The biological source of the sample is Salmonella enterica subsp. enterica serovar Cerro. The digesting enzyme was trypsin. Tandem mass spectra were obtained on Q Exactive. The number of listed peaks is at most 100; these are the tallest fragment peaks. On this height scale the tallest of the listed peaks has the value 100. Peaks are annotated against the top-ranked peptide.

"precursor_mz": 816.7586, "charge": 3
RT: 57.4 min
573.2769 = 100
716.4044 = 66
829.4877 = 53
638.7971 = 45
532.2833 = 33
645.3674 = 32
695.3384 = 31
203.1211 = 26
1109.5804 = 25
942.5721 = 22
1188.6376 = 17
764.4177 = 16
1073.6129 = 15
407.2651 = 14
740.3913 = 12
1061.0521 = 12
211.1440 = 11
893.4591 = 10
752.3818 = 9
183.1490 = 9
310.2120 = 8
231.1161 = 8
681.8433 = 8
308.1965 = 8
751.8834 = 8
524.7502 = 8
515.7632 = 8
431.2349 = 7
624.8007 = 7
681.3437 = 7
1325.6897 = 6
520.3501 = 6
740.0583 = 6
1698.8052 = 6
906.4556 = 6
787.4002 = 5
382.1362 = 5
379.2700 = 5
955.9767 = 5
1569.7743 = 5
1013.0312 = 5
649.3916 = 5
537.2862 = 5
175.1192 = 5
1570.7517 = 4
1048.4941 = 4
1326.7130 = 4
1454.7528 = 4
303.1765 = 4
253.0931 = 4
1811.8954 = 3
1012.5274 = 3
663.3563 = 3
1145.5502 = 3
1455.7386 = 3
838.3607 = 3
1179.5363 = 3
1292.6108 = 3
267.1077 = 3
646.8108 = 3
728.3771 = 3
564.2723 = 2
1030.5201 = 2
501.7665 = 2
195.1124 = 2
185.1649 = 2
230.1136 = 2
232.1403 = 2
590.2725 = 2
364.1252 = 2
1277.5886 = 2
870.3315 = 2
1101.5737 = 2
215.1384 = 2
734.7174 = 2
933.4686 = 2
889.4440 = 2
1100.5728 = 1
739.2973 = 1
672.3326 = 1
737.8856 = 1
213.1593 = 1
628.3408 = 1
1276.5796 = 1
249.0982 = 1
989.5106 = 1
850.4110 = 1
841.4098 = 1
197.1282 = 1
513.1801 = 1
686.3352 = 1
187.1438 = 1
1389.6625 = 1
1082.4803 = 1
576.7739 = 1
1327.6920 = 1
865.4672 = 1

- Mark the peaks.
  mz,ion
175.1192,y1 +R
232.1403,y2 +G
303.1765,y3 +A
431.2349,y4 +Q
532.2833,y5 +T
645.3674,y6 +I
716.4044,y7 +A
829.4877,y8 +L
942.5721,y9 +L
1073.6129,y10 +M
1188.6376,y11 +D
1325.6897,y12 +H
663.3563,y12++
1454.7528,y13 +E
1569.7743,y14 +D
1698.8052,y15 +E
1811.8954,y16 +I
906.4556,y16++
955.9767,y17++ +V
1012.5274,y18++ +L
1061.0521,y19++ +P
1109.5804,y20++ +P
740.0583,y20+++
231.1161,b2 +VM
628.3408,y6-NH3
203.1211,a2
183.1490,int PL-CO
185.1649,int LV-CO
187.1438,int IT-CO
195.1124,int PP
197.1282,int IT-H2O
211.1440,int PL
213.1593,int LV
215.1384,int IT
230.1136,int TQ
249.0982,int EH-H2O
253.0931,int HD
267.1077,int EH
308.1965,int PPL
310.2120,int PLV
364.1252,int DEH-H2O
382.1362,int DEH
407.2651,int PPLV
520.3501,int PPLVI
649.3916,int PPLVIE
740.3913,y20+++ isotope
1013.0312,y18++ isotope

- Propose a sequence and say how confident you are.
  1. VMPPLVIEDEHDMLLAITQAGR (confidence 0.99)